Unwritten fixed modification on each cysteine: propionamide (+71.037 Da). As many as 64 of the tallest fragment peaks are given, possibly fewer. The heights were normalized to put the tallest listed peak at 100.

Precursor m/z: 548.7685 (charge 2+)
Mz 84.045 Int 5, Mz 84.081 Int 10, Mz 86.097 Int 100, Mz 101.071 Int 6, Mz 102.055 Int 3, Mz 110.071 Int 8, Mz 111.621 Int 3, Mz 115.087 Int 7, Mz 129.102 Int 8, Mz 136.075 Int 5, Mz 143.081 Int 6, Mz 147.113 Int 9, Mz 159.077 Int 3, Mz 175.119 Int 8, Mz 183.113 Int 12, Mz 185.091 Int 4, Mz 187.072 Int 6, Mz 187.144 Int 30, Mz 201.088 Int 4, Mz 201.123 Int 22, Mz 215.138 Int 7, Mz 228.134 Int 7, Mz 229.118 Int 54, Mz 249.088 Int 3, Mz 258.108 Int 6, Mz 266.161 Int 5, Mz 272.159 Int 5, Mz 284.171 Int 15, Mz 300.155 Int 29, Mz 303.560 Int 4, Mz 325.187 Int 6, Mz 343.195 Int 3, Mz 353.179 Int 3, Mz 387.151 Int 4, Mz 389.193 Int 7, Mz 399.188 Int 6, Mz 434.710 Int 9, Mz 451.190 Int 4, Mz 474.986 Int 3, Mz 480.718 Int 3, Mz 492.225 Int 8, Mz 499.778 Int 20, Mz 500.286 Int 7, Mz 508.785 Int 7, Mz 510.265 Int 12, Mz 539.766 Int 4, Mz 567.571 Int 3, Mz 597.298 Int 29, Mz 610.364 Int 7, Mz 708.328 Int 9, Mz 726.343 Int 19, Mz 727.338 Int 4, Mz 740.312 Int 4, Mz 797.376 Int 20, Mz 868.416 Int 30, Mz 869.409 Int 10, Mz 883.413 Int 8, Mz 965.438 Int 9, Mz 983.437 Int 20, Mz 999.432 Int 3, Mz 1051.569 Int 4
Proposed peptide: IDAAESPEHK (secure, 99%)
Modified residues: none
Elemental formula: C46H73N13O18
Precursor mass error: +2.5 ppm
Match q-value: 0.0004
Protein: Monocarboxylate transporter 1 (SLC16A1, Q3MHW6)
Taxon: Bos taurus
Measured neutral mass: 1095.522 Da
Residues whose order the peaks leave open: P7-E8
Marked peaks:
  84.045 imm. E-H2O
  84.081 imm. K-NH3
  86.097 imm. L/I
  102.055 imm. E
  110.071 imm. H
  115.087 internal AA-CO
  129.102 y1-H2O
  143.081 internal AA
  147.113 y1
  159.077 internal DA-CO
  185.091 internal SP
  187.072 internal DA
  201.088 internal AE
  201.123 a2
  229.118 b2
  258.108 internal DAA
  266.161 y2-H2O
  272.159 a3
  284.171 y2
  300.155 b3
  353.179 b4-H2O
  387.151 internal DAAE
  399.188 y7++
  434.710 y8++
  451.190 internal SPEH
  492.225 y9++
  510.265 y4
  539.766 prec-H2O++
  597.298 y5
  708.328 y6-H2O
  726.343 y6
  797.376 y7
  868.416 y8
  965.438 y9-H2O
  983.437 y9

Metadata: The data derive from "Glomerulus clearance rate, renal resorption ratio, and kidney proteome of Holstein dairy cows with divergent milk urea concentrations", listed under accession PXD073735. This one is from Bos taurus. Sample conditions: strain: German Holstein; material: kidney cortex and medulla; medium: total mixed ration, 15% crude protein. Proteolytic enzyme: trypsin. Acquisition was done on Q Exactive HF.